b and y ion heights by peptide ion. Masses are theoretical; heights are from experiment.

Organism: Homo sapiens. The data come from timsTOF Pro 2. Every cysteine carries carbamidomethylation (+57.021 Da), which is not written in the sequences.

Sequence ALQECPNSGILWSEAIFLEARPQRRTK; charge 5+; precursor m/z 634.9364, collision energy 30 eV
<peaks>
mz[313.187]=51 b3
mz[442.230]=42 b4
mz[506.810]=100 y8 2+
mz[571.331]=39 y9 2+
mz[602.260]=39 b5
mz[627.873]=61 y10 2+
mz[688.421]=20 y5
mz[699.313]=45 b6
mz[701.407]=37 y11 2+
mz[757.949]=50 y12 2+
mz[793.468]=38 y13 2+
mz[813.356]=50 b7
mz[857.989]=33 y14 2+
mz[900.388]=22 b8
mz[901.505]=36 y15 2+
mz[957.409]=54 b9
mz[994.545]=39 y16 2+
mz[1051.087]=39 y17 2+
mz[1070.494]=27 b10
mz[1183.578]=26 b11
</peaks>

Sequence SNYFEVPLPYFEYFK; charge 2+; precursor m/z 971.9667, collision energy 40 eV
<peaks>
mz[365.146]=88 b3
mz[586.287]=100 y4
mz[641.257]=54 b5
mz[740.325]=66 b6
mz[993.472]=21 y7
mz[1203.609]=36 y9
mz[1302.677]=9 y10
mz[1431.719]=32 y11
mz[1578.788]=18 y12
</peaks>

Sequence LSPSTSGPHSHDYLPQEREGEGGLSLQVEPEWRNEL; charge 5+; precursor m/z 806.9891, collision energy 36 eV
<peaks>
mz[472.235]=82 y7 2+
mz[531.289]=45 y4
mz[536.757]=38 y8 2+
mz[586.291]=38 y9 2+
mz[717.368]=48 y5
mz[740.347]=33 b14 2+
mz[846.410]=22 y6
mz[943.463]=100 y7
mz[951.453]=42 b10
mz[1072.506]=37 y8
mz[1099.545]=24 y19 2+
mz[1210.049]=37 b23 2+
mz[1266.591]=38 b24 2+
</peaks>

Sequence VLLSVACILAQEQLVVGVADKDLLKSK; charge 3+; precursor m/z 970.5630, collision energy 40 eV
<peaks>
mz[413.276]=40 b4
mz[512.344]=38 b5
mz[583.381]=26 b6
mz[587.346]=65 y11 2+
mz[686.414]=44 y13 2+
mz[743.412]=28 b7
mz[856.496]=27 b8
mz[871.507]=48 y16 2+
mz[935.536]=45 y17 2+
mz[969.580]=34 b9
mz[971.054]=87 y18 2+
mz[1017.594]=36 y9
mz[1027.596]=39 y19 2+
mz[1040.617]=6 b10
mz[1084.138]=35 y20 2+
mz[1164.154]=100 y21 2+
mz[1168.676]=25 b11
mz[1173.684]=29 y11
mz[1199.672]=42 y22 2+
mz[1292.723]=13 y24 2+
mz[1349.265]=40 y25 2+
</peaks>

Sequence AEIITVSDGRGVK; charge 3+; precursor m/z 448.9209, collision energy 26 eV
<peaks>
mz[459.754]=56 y9 2+
mz[516.296]=50 y10 2+
mz[516.325]=32 y5
mz[572.838]=49 y11 2+
mz[627.371]=4 b6
mz[631.352]=4 y6
mz[718.384]=100 y7
mz[817.453]=20 y8
mz[918.500]=36 y9
mz[1031.584]=20 y10
mz[1099.574]=4 b11
</peaks>

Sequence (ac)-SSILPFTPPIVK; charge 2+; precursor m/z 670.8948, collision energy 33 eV
<peaks>
mz[330.166]=60 b3
mz[443.250]=30 b4
mz[456.318]=24 y4
mz[540.303]=27 b5
mz[553.371]=28 y5
mz[654.419]=28 y6
mz[801.487]=18 y7
mz[898.540]=100 y8
mz[1011.624]=20 y9
mz[1124.708]=30 y10
</peaks>

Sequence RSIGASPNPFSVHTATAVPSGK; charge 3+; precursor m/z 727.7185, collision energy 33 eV
<peaks>
mz[243.145]=54 b5 2+
mz[388.219]=68 y4
mz[392.209]=100 b8 2+
mz[484.762]=74 y10 2+
mz[572.315]=63 b6
mz[577.812]=82 y12 2+
mz[675.849]=75 b13 2+
mz[699.872]=60 y14 2+
mz[726.373]=43 b14 2+
mz[730.409]=32 y8
mz[783.411]=46 b8
mz[831.457]=20 y9
mz[847.934]=34 b17 2+
mz[848.936]=41 y17 2+
mz[897.468]=49 b18 2+
mz[968.516]=40 y10
mz[969.508]=54 y20 2+
mz[1114.564]=46 b11
mz[1154.616]=38 y12
mz[1213.632]=52 b12
</peaks>